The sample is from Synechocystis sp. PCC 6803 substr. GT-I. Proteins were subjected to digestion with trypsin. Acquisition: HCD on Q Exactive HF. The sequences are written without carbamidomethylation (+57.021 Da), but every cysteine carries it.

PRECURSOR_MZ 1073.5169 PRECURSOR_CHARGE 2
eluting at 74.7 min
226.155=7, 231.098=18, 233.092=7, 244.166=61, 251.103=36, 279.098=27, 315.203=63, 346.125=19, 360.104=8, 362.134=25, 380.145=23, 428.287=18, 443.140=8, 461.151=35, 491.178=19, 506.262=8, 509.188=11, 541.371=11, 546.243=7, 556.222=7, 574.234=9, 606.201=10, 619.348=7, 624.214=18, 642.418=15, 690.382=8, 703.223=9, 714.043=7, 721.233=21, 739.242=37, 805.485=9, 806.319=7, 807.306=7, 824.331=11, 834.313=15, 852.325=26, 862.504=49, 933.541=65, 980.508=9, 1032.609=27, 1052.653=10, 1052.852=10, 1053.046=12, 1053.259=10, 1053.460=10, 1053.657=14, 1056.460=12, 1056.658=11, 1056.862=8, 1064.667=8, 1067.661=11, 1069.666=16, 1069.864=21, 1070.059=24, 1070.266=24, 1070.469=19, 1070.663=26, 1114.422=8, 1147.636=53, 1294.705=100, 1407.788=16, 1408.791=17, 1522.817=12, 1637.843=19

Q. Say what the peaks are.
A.
226.155 → y2-H2O
231.098 → TE internal
244.166 → y2
251.103 → a2
279.098 → b2
315.203 → y3
346.125 → TED internal
360.104 → EDD internal
362.134 → b3-H2O
380.145 → b3
428.287 → y4
461.151 → TEDD internal
491.178 → b4-H2O
509.188 → b4
541.371 → y5
606.201 → b5-H2O
624.214 → b5
642.418 → y6
721.233 → b6-H2O
739.242 → b6
805.485 → y7
824.331 → a7
834.313 → b7-H2O
852.325 → b7
862.504 → y8
933.541 → y9
1032.609 → y10
1114.422 → b9
1147.636 → y11
1294.705 → y12
1407.788 → y13
1408.791 → y13 iso1
1522.817 → y14
1637.843 → y15

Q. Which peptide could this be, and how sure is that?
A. N(deam)YTEDDIFDVAGYTLIAPK
How sure: firm, 99%